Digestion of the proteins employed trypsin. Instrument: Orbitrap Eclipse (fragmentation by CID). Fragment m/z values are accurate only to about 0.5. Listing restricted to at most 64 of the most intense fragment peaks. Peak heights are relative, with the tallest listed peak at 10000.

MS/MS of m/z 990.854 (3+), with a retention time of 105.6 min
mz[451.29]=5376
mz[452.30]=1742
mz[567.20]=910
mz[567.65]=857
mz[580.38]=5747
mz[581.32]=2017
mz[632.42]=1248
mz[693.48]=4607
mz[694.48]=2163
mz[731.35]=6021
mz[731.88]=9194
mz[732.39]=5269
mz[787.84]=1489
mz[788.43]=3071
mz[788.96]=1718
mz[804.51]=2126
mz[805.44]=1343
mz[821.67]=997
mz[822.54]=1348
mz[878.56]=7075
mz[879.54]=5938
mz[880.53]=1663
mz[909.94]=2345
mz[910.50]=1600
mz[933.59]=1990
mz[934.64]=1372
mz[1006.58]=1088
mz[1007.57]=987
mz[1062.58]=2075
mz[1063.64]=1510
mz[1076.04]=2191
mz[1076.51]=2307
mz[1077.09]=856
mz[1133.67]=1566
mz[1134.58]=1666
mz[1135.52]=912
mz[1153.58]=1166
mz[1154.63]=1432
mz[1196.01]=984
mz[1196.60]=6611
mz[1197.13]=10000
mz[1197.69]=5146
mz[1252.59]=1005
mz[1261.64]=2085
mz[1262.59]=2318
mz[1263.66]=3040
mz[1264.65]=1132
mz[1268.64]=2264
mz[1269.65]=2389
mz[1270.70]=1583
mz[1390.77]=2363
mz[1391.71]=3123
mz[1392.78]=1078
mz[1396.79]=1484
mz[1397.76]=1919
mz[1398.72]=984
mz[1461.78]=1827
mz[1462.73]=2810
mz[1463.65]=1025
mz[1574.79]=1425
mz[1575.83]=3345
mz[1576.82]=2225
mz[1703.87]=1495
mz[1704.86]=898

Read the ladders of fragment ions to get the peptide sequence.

The precursor, m/z 990.854 with charge state 3+, has neutral mass 2969.540 Da.

Series: y; read from: C-terminus; start: water plus a proton (19.018):
y1 451.29: +432.27 = K(+304.21)
y2 580.38: +129.09 = E
y3 693.48: +113.10 = L/I
y5 878.56: +185.08 = tentatively A + N, or G + Q, order unknown
y6 1006.58: +128.02 = Q
y7 1153.58: +147.00 = F
y8 1268.64: +115.06 = D
y9 1396.79: +128.15 = Q
Delta mass, final y ion to intact peptide (MH+): 1573.76 = a gap of unknown composition

b ions read from the N-terminal end; the starting point is a proton (1.007):
b? 804.51: +803.50 = a gap of unknown composition
b? 933.59: +129.08 = E
b? 1062.58: +128.99 = E
b? 1133.67: +71.09 = A
b? 1262.59: +128.92 = E
b? 1390.77: +128.18 = Q
b? 1461.78: +71.01 = A
b? 1574.79: +113.01 = L/I

Combined: {803.50}EEAEQALQDFQ{185.08}LEK(+304.21). These steps give only the mass of each gap. L stands for leucine or isoleucine, which have the same mass.

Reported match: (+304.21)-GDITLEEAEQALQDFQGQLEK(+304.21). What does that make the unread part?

The gap of 803.50 is (+304.21)-GDITL, calculated 803.471.
The gap of 185.08 is GQ, calculated 185.080.
The whole peptide comes to 2969.548 Da, against 2969.540 measured.

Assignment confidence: 99%
Peak annotations: 451.29 = y_1, 452.30 = y_1 isotope, 580.38 = y_2, 581.32 = y_2 isotope, 693.48 = y_3, 694.48 = y_3 isotope, 731.35 = b_11++, 787.84 = b_12++, 804.51 = b_5, 805.44 = b_5 isotope, 878.56 = y_5, 909.94 = b_14++, 910.50 = y_13-H2O++, 933.59 = b_6, 934.64 = b_6 isotope, 1006.58 = y_6, 1062.58 = b_7, 1063.64 = b_7 isotope, 1133.67 = b_8, 1153.58 = y_7, 1196.60 = b_19++, 1262.59 = b_9, 1268.64 = y_8, 1390.77 = b_10, 1396.79 = y_9, 1461.78 = b_11, 1574.79 = b_12